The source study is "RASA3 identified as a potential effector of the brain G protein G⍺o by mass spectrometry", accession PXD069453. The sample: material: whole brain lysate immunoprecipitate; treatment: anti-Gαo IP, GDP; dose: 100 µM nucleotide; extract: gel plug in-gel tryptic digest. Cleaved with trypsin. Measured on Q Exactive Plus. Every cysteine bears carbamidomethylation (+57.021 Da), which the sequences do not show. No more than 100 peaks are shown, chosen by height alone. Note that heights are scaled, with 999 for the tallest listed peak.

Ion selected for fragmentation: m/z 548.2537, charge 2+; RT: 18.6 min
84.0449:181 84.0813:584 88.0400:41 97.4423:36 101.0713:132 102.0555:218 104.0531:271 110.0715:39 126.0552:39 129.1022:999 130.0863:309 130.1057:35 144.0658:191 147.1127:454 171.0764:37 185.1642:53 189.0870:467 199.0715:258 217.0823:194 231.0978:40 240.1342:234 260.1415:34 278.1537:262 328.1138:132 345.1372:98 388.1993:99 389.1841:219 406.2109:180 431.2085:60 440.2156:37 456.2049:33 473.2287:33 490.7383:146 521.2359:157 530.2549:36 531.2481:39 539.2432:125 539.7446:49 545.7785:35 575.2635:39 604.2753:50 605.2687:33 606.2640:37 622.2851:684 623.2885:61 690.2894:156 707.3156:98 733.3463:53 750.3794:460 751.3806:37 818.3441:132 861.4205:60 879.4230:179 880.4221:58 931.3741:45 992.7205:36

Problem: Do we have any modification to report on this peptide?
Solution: No reportable modification.

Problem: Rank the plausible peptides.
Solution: DTEKTDQMK
Posterior probability: 0.99

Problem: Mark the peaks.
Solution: 147.11 [y1 +K]; 278.15 [y2 +M]; 406.21 [y3 +Q]; 521.24 [y4 +D]; 622.29 [y5 +T]; 750.38 [y6 +K]; 879.42 [y7 +E]; 440.22 [y7^2]; 490.74 [y8^2 +T]; 217.08 [b2 +DT]; 575.26 [b5 +EKT]; 690.29 [b6 +D]; 818.34 [b7 +Q]; 129.10 [y1-18]; 130.09 [y1-17]; 260.14 [y2-18]; 388.20 [y3-18]; 389.18 [y3-17]; 604.28 [y5-18]; 733.35 [y6-17]; 861.42 [y7-18]; 431.21 [y7-18^2]; 199.07 [b2-18]; 328.11 [b3-18]; 456.20 [b4-18]; 931.37 [b8-18]; 88.04 [a1]; 189.09 [a2]; 539.24 [precursor-18^2]; 231.10 [int. TE]; 345.14 [int. TDQ]; 84.04 [immonium E-18]; 84.08 [immonium K-17]; 101.07 [immonium Q]; 102.06 [immonium E]; 104.05 [immonium M]; 130.11 [y1-18 isotope]; 539.74 [precursor-18^2 isotope]; 623.29 [y5 isotope]; 751.38 [y6 isotope]; 880.42 [y7 isotope]